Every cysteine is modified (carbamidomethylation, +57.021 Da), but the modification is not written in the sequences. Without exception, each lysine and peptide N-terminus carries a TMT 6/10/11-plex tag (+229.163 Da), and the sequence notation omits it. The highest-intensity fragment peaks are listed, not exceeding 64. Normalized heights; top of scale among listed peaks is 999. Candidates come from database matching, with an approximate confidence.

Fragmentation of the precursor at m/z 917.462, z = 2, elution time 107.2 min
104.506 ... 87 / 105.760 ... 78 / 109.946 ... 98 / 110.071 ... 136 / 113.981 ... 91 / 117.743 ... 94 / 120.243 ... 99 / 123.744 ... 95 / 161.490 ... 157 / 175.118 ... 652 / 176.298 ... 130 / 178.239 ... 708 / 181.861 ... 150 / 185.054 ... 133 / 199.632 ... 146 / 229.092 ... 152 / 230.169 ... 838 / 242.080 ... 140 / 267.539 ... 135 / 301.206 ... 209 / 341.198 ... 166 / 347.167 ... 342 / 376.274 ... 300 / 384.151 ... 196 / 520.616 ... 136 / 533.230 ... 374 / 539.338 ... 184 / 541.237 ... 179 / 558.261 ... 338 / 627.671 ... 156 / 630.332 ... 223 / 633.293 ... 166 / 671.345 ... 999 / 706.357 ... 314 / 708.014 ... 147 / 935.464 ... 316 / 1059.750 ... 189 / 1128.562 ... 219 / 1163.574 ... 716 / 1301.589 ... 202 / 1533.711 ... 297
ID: AFEETQIDIPGGGDR (99%)
PTMs: only the fixed ones | Calculated monoisotopic mass: 1832.9107 Da | Protein match: Plectin (PYGM, A0ABI7VTX6) | Residues: 3952-3966 | Protein's organism: Felis catus | Residues the ladder does not order: F2-E4, T5-Q6, I7-D8, P10-G12, G13-D14
Ion assignments: 671.345 y7, 230.169 whole tag, 1163.574 b8, 175.118 y1, 347.167 y3, 558.261 y6, 935.464 b6, 706.357 b4, 1533.711 y14, 1128.562 y11, 301.206 b1, 384.151 internal PGGGD, 541.237 y6-NH3

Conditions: Sample from Felis catus. Recorded for this sample: material: kidney cortex. The protein sample was treated with trypsin for digestion. Recorded on Orbitrap Fusion Lumos.